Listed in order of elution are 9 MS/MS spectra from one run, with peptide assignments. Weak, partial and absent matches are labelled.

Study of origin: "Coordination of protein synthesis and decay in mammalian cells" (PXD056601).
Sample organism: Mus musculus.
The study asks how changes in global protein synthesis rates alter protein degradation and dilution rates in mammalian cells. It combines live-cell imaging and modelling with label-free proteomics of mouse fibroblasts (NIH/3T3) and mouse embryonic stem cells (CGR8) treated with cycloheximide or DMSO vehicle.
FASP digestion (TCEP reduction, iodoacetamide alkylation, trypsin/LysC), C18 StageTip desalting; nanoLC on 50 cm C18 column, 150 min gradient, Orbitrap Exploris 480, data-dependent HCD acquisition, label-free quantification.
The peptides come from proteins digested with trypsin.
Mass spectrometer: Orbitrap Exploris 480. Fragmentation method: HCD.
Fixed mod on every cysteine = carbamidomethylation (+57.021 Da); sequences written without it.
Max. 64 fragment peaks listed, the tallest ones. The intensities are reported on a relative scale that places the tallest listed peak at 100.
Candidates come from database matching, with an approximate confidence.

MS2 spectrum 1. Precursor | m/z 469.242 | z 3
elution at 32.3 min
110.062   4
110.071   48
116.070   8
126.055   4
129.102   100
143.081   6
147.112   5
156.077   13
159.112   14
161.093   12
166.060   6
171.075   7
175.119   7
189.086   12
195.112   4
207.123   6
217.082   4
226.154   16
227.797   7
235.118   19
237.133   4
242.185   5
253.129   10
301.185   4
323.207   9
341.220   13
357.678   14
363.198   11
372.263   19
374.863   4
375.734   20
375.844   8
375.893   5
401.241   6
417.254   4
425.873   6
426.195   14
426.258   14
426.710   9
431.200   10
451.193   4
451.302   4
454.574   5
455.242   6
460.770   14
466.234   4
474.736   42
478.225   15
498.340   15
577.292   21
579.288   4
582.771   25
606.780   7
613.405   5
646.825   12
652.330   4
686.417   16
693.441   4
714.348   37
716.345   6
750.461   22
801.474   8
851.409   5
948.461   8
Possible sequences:
1. LKSEPHHVDTSR: secure, 99%
Chemical formula: C59H96N20O20
Order not fixed by the main ion series: S3-E4, T10-S11
Fragment assignments:
ion	m/z
imm(H)	110.071
y8++	474.736
y6	714.348
y10++	582.771
y5	577.292
y4	478.225
y6++	357.678
y11++	646.825
y3	363.198
y8	948.461
y1	175.119
y7	851.409
b2	242.185
int. SEPH	451.193

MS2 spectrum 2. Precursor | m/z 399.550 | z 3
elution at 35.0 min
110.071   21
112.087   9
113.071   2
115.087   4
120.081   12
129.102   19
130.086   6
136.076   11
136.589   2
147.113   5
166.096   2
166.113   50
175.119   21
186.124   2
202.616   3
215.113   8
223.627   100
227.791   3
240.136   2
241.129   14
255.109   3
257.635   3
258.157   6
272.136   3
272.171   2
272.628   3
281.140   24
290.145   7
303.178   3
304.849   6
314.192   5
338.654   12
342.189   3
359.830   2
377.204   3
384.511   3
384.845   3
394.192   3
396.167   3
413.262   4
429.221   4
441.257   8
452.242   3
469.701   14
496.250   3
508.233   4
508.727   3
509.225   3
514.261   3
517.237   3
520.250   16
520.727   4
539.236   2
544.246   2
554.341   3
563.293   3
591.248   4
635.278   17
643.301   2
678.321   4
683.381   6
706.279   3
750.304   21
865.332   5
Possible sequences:
1. QRGVLEHTEK: probable, 90%
Chemical formula: C50H85N17O17
Order not fixed by the main ion series: Q1-G3, T8-E9
Fragment assignments:
ion	m/z
imm(H)	110.071
y1-H2O	129.102
imm(R-NH3)	112.087
b4	441.257
b6	683.381
y1-NH3	130.086
a3	314.192
y1	147.113
a4	413.262
y4	514.261
y3	377.204
b5	554.341
b3	342.189
y4-H2O	496.250
y4++	257.635
b8-H2O++	452.242
y5	643.301
Probably mixed in: TRFDDDDRR [z=3] - y1 175.119, b2 258.157, b4 520.250, b5 635.278, b6 750.304, b7 865.332

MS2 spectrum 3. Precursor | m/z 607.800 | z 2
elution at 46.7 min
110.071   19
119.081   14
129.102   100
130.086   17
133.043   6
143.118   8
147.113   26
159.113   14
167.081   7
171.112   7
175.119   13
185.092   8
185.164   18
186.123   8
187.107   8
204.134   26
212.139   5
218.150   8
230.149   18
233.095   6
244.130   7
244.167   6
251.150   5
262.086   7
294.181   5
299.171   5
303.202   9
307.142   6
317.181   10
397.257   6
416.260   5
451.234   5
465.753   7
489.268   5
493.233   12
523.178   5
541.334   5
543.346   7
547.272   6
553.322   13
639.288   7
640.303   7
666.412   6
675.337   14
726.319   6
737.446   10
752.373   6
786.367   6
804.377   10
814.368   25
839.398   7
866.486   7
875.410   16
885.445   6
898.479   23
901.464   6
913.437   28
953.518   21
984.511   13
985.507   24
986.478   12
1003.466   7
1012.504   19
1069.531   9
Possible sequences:
1. TCSEAIHQLR: probable, 90%
Chemical formula: C49H83N17O17S
Order not fixed by the main ion series: T1-C2, Q8-L9
Fragment assignments:
ion	m/z
y8	953.518
imm(H)	110.071
y1	175.119
y4	553.322
y6	737.446
b2	262.086
y7	866.486
y5	666.412
imm(C(cam))	133.043
y3	416.260
Probably mixed in: IVQAEGEAEAAK [z=2] - y1 147.113, y2 218.150, y5 489.268, y8 804.377, y9 875.410, y10 1003.466

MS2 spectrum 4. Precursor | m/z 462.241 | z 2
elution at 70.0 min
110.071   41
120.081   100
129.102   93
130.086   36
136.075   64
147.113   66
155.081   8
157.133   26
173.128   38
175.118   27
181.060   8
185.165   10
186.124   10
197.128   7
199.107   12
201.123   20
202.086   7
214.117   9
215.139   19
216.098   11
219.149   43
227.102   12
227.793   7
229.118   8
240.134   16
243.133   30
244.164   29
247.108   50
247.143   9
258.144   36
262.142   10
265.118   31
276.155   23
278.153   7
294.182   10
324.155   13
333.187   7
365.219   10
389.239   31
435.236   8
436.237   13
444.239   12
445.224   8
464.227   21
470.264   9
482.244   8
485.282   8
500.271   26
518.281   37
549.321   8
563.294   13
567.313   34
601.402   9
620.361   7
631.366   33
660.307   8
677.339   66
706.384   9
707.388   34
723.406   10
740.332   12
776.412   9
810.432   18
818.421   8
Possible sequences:
1. FVNVMSAR: probable, 95%
Chemical formula: C40H66N12O11S
Order not fixed by the main ion series: S6-A7
Fragment assignments:
ion	m/z
imm(F)	120.081
y6	677.339
a2	219.149
y1	175.118
y4	464.227
y5	563.294
y7	776.412
b2	247.143
y3	333.187

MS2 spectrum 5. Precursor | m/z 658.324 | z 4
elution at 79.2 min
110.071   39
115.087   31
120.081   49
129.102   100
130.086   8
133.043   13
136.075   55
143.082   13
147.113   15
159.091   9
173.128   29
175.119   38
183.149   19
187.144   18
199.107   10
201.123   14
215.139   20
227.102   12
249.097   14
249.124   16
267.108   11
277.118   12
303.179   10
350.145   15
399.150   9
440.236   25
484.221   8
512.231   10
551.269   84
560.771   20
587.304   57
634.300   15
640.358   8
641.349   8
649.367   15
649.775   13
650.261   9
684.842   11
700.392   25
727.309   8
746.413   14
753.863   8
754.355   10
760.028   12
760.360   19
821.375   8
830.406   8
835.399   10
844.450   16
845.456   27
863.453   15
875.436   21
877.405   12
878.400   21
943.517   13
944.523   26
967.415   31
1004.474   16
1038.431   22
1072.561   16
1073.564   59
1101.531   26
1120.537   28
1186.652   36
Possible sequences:
1. AAPIHEQTLYKEEPCYIFHQR: secure, 99%
Chemical formula: C119H176N32O34S
Order not fixed by the main ion series: P3-I4, H5-L9, K11-E13, P14-C15
Fragment assignments:
ion	m/z
y4	587.304
imm(Y)	136.075
imm(F)	120.081
imm(H)	110.071
y1	175.119
a2	115.087
y8	1120.537
y3	440.236
y5	700.392
y8++	560.771
y17+++ iso1	760.360
y6	863.453
imm(C(cam))	133.043
b2	143.082
y17+++	760.028
y12++	835.399
y2	303.179
y11++	753.863

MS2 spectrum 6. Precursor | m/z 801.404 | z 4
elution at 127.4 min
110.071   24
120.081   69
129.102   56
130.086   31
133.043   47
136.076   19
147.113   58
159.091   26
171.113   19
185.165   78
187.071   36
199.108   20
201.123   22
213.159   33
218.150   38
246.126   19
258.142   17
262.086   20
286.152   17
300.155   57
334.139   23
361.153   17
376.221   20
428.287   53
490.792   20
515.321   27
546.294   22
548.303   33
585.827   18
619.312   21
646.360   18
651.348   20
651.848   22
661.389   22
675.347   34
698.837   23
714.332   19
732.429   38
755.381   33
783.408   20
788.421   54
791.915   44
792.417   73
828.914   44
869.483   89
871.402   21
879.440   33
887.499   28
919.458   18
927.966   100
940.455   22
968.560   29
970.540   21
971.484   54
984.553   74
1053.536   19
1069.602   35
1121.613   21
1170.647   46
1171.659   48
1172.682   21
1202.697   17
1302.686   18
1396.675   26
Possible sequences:
1. LVGEFLEVTCISPTFICDHPQIMSPLAK: secure, 99%
Chemical formula: C144H228N34O42S3
Order not fixed by the main ion series: L1-V2, G3-F5, L6-E7, V8-I11, C17-D18, P20-I22, P25-L26
Fragment assignments:
ion	m/z
y16++	927.966
b8-H2O	869.483
a2	185.165
y9	984.553
imm(F)	120.081
y1	147.113
y1-H2O	129.102
b7	788.421
y17++	971.484
y4	428.287
imm(C(cam))	133.043
y14++	828.914
y2	218.150
int. GE	187.071
y13++	755.381
y15++	879.440
b2	213.159
y1-NH3	130.086
y5	515.321
y12	1396.675
imm(H)	110.071
int. GEF	334.139
y12++	698.837
b5	546.294
y2-NH3	201.123
y10	1121.613
int. TC	262.086
int. PT	199.108
int. PT-CO	171.113
y6	646.360
y16-NH3++	919.458
int. VTC	361.153

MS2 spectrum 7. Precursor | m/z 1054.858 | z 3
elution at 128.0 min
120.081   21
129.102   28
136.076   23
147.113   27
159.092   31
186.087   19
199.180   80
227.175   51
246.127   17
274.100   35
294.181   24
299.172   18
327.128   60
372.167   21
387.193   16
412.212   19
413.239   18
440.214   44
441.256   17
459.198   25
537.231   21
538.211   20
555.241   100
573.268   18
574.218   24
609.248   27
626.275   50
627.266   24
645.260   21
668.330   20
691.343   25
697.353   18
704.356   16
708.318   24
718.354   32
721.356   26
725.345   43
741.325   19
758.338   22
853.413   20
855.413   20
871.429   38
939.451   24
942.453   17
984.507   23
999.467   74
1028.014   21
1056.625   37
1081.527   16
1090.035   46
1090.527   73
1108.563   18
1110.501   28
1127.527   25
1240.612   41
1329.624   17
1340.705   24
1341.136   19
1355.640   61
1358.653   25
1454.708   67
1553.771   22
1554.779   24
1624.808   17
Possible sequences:
1. LIADSWNAIPDNLDAVVDLQGGGHSYFFK: secure, 99%
Chemical formula: C145H212N36O44
Order not fixed by the main ion series: A3-D4, S5-A8, P10-D14, G22-H24, S25-F27
Fragment assignments:
ion	m/z
int. PDNLD	555.241
a2	199.180
y9	999.467
y13	1454.708
y12	1355.640
int. PDN	327.128
b2	227.175
int. PDNLDA	626.275
y20++	1090.035
int. IPDN	440.214
y11	1240.612
b8	871.429
imm(W)	159.092
y1-H2O	129.102
y10-NH3	1110.501
y1	147.113
y10	1127.527
int. SWNA	459.198
y5	691.343
y14 iso1	1554.779
y2	294.181
b9	984.507
imm(Y)	136.076
y14	1553.771
imm(F)	120.081
int. WNA	372.167
b8-H2O	853.413
int. NA	186.087
b4	413.239
int. NAI	299.172
y8	942.453
y15	1624.808

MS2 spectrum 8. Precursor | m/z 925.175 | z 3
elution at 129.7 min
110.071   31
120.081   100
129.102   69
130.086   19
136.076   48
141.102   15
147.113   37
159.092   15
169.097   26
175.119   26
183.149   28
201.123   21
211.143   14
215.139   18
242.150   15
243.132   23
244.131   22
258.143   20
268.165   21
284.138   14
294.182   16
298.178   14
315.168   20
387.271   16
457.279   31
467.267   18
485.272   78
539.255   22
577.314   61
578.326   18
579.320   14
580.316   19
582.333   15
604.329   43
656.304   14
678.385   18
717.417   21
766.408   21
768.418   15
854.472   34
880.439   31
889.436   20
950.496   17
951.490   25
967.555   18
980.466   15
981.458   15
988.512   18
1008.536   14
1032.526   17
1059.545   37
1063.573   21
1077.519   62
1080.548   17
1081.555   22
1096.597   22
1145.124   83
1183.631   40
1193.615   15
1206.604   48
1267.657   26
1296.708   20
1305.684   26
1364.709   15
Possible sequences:
1. KDGLAPPSPSLVSDLLSELHISEIQK: probable, 90%
Chemical formula: C123H205N31O41
Order not fixed by the main ion series: K1-D2, G3-A5, P7-S8, P9-S10, V12-D14, S22-E23, I24-Q25
Fragment assignments:
ion	m/z
y21++	1145.124
b5	485.272
y1-H2O	129.102
y5	604.329
y10	1183.631
y1	147.113
y7	854.472
a5	457.279
imm(H)	110.071
b25-NH3++	1305.684
y9	1096.597
b2	244.131
b8	766.408
y6	717.417
b11	1063.573
y2-NH3	258.143
y11	1296.708
y1-NH3	130.086
b5-H2O	467.267
y8	967.555
b10	950.496
b14	1364.709
b23++	1193.615
int. GLA	242.150
b6	582.333
int. PSL	298.178
Probably mixed in: KIGYNPDTVAFVPISGWNGDNMLEPSANMPWFK [z=4] - y2 294.182, y4 577.314, b8 889.436, y8 980.466, b9 988.512, b10 1059.545, y9 1077.519

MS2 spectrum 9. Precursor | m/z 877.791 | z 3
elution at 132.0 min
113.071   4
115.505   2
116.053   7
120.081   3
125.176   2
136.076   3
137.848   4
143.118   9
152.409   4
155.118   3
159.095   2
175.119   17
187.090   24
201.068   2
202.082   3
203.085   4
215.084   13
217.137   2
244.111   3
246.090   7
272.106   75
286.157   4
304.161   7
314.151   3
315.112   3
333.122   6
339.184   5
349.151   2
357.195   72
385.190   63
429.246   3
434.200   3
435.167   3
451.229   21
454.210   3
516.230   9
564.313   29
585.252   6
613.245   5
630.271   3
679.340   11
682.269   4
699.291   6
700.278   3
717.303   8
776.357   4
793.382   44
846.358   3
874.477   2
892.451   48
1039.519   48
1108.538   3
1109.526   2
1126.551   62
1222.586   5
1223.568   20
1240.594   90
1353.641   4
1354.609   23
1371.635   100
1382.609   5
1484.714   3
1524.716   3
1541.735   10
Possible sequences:
1. YTYEDVLLLSQFIRPYGGMLPR: uncertain, 60%
2. PVSADGNYRPLAKTRQQNISMQR via the M+1 peak: outside chance, 10%
3. something unlisted: outside chance, 30%
The evidence is split between these peptides.
Fragment assignments (first sequence):
ion	m/z
y1	175.119
imm(F)	120.081
imm(Y)	136.076
y15++	874.477